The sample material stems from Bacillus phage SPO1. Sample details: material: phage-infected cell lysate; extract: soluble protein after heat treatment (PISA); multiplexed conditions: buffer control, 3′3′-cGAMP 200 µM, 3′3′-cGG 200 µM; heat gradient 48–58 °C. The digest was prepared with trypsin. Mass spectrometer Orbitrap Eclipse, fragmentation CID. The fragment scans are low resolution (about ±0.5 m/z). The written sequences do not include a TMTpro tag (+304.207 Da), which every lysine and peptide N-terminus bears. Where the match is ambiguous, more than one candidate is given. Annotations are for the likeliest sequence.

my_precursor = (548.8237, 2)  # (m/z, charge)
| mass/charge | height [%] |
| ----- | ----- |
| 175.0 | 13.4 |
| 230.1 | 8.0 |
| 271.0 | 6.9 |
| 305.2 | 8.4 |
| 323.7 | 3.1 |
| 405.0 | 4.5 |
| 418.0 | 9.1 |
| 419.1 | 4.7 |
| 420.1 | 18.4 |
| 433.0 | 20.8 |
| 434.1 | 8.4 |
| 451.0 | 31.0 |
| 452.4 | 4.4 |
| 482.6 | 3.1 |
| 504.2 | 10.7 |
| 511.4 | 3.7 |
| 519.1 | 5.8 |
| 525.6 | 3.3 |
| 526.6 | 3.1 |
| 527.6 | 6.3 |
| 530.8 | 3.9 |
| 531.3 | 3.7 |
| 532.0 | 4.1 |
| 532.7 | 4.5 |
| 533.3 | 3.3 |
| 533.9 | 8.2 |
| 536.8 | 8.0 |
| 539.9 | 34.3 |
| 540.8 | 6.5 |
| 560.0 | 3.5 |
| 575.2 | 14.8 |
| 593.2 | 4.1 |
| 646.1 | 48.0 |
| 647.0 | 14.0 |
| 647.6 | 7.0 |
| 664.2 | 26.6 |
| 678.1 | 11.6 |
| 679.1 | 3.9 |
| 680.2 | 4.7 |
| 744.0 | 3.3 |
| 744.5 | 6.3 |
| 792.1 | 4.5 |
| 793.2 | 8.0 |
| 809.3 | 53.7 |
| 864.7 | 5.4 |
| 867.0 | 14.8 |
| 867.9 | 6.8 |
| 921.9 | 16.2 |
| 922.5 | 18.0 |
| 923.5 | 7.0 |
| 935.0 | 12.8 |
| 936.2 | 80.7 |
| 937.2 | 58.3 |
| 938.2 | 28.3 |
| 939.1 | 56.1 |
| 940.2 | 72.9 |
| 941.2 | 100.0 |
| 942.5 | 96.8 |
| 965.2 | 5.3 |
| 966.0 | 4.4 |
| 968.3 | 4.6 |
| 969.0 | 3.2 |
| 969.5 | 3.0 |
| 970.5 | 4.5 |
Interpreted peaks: 175.0 y(1) +R, 451.0 y(3) +YI, 593.2 y(5) +AA, 664.2 y(6) +A, 433.0 b(1) +Q, 504.2 b(2) +A, 575.2 b(3) +A, 809.3 b(5) +AY, 271.0 y(2)-NH3, 539.9 parent-H2O²⁺
Best hit: QAAAYIR, fairly high
PTMs: only the fixed ones
Formula: C43[13C]7H82N12[15N]2O13
Mass error: -3.0 ppm
Share of listed intensity explained: 20%
Bonds covered: 6 of 6
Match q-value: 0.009
Stretches of unproven order: none